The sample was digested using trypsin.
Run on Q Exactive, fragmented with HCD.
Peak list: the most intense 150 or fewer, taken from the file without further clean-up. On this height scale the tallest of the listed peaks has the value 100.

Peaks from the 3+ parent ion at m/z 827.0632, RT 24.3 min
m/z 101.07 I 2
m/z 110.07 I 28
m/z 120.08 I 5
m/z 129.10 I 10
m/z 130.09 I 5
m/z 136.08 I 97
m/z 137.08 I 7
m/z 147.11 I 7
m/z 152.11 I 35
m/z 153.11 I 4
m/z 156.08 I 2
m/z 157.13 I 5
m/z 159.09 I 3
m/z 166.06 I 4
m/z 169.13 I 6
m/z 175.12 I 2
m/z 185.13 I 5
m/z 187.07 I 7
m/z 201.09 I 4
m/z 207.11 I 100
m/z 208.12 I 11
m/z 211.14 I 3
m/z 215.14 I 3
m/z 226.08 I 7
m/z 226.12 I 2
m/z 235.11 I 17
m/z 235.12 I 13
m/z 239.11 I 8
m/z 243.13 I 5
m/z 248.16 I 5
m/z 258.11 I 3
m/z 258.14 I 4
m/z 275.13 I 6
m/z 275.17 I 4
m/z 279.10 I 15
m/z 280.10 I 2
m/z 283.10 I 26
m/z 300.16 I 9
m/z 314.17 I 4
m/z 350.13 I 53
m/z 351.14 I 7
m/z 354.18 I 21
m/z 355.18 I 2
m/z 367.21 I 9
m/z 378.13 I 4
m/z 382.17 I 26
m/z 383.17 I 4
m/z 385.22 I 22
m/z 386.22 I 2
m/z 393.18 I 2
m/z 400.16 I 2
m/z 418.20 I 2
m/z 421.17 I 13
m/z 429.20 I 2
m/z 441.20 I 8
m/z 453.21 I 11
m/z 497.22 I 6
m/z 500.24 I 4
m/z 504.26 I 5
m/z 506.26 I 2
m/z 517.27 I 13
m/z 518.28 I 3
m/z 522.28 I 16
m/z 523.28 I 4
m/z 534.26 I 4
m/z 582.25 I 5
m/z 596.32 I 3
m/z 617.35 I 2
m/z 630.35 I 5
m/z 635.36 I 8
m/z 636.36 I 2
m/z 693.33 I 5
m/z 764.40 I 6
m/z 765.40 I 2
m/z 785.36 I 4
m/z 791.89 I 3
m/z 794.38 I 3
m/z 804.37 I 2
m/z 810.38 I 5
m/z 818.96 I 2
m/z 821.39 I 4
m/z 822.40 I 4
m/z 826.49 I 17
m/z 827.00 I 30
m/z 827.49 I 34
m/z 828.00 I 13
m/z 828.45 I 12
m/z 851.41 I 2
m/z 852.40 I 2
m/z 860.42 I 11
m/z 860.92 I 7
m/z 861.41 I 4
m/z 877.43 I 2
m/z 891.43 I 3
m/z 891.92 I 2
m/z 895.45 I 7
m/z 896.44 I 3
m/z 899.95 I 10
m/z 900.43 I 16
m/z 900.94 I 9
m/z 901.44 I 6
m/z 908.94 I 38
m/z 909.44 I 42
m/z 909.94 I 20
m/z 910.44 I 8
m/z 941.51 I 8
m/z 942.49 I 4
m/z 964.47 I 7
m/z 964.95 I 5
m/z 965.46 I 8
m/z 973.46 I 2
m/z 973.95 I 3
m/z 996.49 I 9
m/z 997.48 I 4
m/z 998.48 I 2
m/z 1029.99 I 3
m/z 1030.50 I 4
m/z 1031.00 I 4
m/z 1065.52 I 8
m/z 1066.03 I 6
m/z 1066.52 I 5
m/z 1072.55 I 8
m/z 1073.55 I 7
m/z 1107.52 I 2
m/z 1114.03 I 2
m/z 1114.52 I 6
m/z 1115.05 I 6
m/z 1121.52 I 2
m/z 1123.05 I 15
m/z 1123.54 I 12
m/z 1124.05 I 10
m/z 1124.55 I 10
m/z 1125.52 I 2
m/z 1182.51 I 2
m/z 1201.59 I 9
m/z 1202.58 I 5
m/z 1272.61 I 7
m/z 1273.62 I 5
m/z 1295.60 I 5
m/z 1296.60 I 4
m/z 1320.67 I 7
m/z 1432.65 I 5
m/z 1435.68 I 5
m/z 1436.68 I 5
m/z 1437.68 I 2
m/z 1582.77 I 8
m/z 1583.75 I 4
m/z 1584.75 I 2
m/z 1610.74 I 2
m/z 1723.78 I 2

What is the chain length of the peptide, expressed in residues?
Residue count: 20.

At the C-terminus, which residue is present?
Lysine (K).

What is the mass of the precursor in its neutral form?
Take the m/z, subtract 1.00728, multiply what remains by 3, and you get 2478.168 Da.

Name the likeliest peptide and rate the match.
AYDALEPHFDK(+68.03)QTMEIHHTK, highly likely

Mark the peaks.
* 101.07 = imm Q
* 110.07 = imm H
* 120.08 = imm F
* 129.10 = y1-H2O+
* 130.09 = y1-NH3+
* 136.08 = imm Y
* 137.08 = imm Y iso1
* 147.11 = y1+
* 157.13 = internal AL-CO
* 185.13 = internal AL
* 187.07 = internal DA
* 207.11 = a2+
* 208.12 = a2+ iso1
* 215.14 = internal LE-CO
* 235.11 = b2+
* 239.11 = internal HT
* 243.13 = internal LE
* 248.16 = y2+
* 275.13 = internal HH
* 279.10 = internal YD
* 280.10 = internal YD iso1
* 300.16 = internal DAL
* 314.17 = internal ALE
* 350.13 = b3+
* 351.14 = b3+ iso1
* 367.21 = y3-H2O+
* 385.22 = y3+
* 393.18 = a4+
* 400.16 = internal HFD
* 421.17 = b4+
* 429.20 = internal DALE
* 497.22 = internal PHFD
* 504.26 = y4-H2O+
* 506.26 = a5+
* 522.28 = y4+
* 523.28 = y4+ iso1
* 534.26 = b5+
* 617.35 = y5-H2O+
* 635.36 = y5+
* 636.36 = y5+ iso1
* 693.33 = internal PHFDK(+68.03)
* 764.40 = y6+
* 791.89 = y12++
* 821.39 = precursor-NH3+++
* 851.41 = y13-H2O++
* 860.42 = y13++
* 860.92 = y13++ iso1
* 877.43 = y7-H2O+
* 895.45 = y7+
* 899.95 = y14-H2O++
* 900.43 = y14-NH3++
* 908.94 = y14++
* 909.44 = y14++ iso1
* 909.94 = y14++ iso2
* 910.44 = y14++ iso3
* 964.47 = y15-H2O++
* 964.95 = y15-NH3++
* 965.46 = y15-NH3++ iso1
* 973.46 = y15++
* 996.49 = y8+
* 1029.99 = y16++
* 1030.50 = y16++ iso1
* 1031.00 = y16++ iso2
* 1065.52 = y17++
* 1066.03 = y17++ iso1
* 1066.52 = y17++ iso2
* 1107.52 = y9-NH3+
* 1114.03 = y18-H2O++
* 1114.52 = y18-NH3++
* 1123.05 = y18++
* 1123.54 = y18++ iso1
* 1124.05 = y18++ iso2
* 1124.55 = y18++ iso3
* 1320.67 = y10+
* 1435.68 = y11+
* 1436.68 = y11+ iso1
* 1437.68 = y11+ iso2
* 1582.77 = y12+